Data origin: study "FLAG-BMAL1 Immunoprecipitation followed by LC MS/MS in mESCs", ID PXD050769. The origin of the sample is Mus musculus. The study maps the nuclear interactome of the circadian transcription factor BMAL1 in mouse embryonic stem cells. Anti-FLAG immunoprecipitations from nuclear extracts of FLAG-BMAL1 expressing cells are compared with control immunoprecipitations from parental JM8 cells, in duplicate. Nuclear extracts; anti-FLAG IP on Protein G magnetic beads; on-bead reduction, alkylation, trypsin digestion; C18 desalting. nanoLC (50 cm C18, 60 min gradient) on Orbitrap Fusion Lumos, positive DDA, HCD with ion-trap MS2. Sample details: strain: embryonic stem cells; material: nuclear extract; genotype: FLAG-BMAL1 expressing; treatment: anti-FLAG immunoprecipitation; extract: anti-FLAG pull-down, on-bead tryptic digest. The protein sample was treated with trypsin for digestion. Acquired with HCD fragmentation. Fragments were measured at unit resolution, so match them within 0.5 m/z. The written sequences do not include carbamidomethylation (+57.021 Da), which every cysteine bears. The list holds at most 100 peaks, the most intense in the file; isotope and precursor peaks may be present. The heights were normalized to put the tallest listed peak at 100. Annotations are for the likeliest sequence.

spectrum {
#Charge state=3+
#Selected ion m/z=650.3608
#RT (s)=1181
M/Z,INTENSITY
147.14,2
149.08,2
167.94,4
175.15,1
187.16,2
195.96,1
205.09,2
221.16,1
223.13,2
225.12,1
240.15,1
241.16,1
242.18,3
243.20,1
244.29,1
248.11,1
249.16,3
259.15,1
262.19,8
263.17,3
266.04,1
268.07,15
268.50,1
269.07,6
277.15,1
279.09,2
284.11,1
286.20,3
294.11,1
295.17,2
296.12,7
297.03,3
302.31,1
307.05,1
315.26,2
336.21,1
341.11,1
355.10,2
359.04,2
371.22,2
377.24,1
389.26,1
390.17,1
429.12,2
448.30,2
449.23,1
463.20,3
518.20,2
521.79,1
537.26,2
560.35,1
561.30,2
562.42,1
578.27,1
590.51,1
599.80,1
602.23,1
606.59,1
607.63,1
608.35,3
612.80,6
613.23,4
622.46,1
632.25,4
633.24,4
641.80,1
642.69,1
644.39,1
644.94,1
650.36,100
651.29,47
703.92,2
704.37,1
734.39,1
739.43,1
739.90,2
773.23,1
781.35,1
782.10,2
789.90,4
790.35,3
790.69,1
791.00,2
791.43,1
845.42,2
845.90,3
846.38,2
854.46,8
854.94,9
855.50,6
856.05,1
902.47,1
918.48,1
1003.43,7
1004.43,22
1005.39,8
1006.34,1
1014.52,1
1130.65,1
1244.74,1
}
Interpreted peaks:
y1 +K	147.14
y2 +D	262.19
y8	902.47
y10 +VE	1130.65
y11++ +I	622.46
y12++ +Y	703.92
y13++ +A	739.90
y14++ +T	789.90
y15++ +E	854.94
y16+++ +K	612.80
b2 +LK	242.18
b3 +E	371.22
y6-NH3	632.25
y15-H2O++	845.42
b2-NH3	225.12
Candidate sequences:
- LKETAYIVERPSTAKDK [confident, 99%]
Modifications: none
Molecular formula: C86H145N23O28
Calculated monoisotopic mass: 1948.0629 Da
Share of listed intensity explained: 12%
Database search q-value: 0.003
Protein match: Bcl-2-associated transcription factor 1 (Bclaf1, Q8K019)
Residues: 459-475
Observed mass: 1948.061 Da